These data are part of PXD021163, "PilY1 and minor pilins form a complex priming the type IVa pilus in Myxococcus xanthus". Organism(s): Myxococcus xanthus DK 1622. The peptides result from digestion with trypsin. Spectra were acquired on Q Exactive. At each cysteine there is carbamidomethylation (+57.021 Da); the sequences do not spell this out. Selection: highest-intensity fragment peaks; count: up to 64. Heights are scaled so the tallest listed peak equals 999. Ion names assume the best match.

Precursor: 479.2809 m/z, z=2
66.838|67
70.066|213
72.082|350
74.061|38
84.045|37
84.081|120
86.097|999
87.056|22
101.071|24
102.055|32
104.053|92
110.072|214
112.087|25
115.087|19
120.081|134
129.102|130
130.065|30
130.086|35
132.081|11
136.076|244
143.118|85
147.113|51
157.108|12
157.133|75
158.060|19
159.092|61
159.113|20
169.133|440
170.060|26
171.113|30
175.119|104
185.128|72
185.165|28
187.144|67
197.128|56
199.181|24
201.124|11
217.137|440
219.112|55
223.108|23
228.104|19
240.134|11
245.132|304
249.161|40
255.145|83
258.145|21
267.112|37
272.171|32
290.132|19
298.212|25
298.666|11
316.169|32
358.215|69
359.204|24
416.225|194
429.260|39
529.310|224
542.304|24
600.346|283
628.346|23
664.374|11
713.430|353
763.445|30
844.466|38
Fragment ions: 175.119 is y1 +R, 272.171 is y2 +P, 359.204 is y3 +S, 416.225 is y4 +G, 529.310 is y5 +L, 600.346 is y6 +A, 713.430 is y7 +L, 844.466 is y8 +M, 245.132 is b2 +LM, 358.215 is b3 +L, 157.108 is y1-H2O, 255.145 is y2-NH3, 217.137 is a2, 143.118 is int. LG-CO, 157.133 is int. LA-CO, 171.113 is int. LG, 185.128 is int. LA, 240.134 is int. LGS-H2O, 258.145 is int. LGS, 298.212 is int. LAL, 316.169 is int. MLA, 70.066 is imm(P), 86.097 is imm(L/I), 104.053 is imm(M), 112.087 is imm(R-NH3)
Match: LMLALGSPR
Posterior probability: 0.99
Runners-up: none
Elemental formula: C42H76N12O11S | Calculated mass: 956.5477 Da | Error: -0.5 ppm | Intensity explained: 59% | Bond coverage: 8 of 8 | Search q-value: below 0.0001 | From protein: Tetratricopeptide repeat protein (MXAN_0021, Q1DGB9) | Position in protein: 252-260 | Neutral mass: 956.547 Da | Order not fixed by the main ion series: none